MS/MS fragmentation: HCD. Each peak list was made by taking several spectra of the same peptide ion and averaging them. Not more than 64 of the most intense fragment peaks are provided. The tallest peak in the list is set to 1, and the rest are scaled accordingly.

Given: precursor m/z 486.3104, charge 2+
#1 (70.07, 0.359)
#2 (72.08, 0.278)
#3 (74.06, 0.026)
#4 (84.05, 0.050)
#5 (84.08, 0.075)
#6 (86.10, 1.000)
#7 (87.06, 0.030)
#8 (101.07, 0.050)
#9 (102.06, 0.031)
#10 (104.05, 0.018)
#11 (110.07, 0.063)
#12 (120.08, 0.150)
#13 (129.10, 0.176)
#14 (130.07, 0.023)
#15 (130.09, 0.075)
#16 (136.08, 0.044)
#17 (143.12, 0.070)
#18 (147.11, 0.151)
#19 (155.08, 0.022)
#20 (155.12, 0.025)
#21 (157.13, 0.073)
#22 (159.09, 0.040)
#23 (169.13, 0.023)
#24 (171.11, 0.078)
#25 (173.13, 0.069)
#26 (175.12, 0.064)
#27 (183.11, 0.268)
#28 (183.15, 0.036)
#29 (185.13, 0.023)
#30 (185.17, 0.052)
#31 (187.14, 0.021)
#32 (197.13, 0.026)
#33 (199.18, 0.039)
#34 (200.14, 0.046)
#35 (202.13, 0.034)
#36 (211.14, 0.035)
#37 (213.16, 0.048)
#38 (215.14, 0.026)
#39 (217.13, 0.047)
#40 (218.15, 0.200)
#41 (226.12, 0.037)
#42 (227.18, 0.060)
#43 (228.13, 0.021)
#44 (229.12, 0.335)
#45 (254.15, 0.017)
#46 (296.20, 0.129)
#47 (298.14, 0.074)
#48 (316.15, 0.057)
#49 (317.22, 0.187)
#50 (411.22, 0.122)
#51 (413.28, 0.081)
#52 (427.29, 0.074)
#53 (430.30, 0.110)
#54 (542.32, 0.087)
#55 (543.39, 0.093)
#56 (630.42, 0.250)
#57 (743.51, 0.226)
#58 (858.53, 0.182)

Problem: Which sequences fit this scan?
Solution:
1) LDLSLLVAK (prob. 99%)

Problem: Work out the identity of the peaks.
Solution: {"immonium L/I": 86.10, "b2": 229.12, "immonium V": 72.08, "y6": 630.42, "y7": 743.51, "y2": 218.15, "y3": 317.22, "y8": 858.53, "y1-H2O": 129.10, "y1": 147.11, "b4-H2O": 411.22, "y4": 430.30, "y5": 543.39, "b5": 542.32, "y4-NH3": 413.28, "int(VA)": 171.11, "immonium K-NH3": 84.08, "y1-NH3": 130.09, "int(DLS-H2O)": 298.14, "int(LSLL)": 427.29, "int(VA-CO)": 143.12, "int(LL)": 227.18, "int(DLS)": 316.15, "int(LV-CO)": 185.17, "int(LV)": 213.16, "y2-H2O": 200.14, "int(LL-CO)": 199.18}

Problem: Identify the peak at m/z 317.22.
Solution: m/z 317.22 = y3; the last 3 residues (VAK), charge 1+.

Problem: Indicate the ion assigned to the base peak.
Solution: At m/z 86.10 the ion is immonium L/I, which denotes the immonium ion of leucine or isoleucine.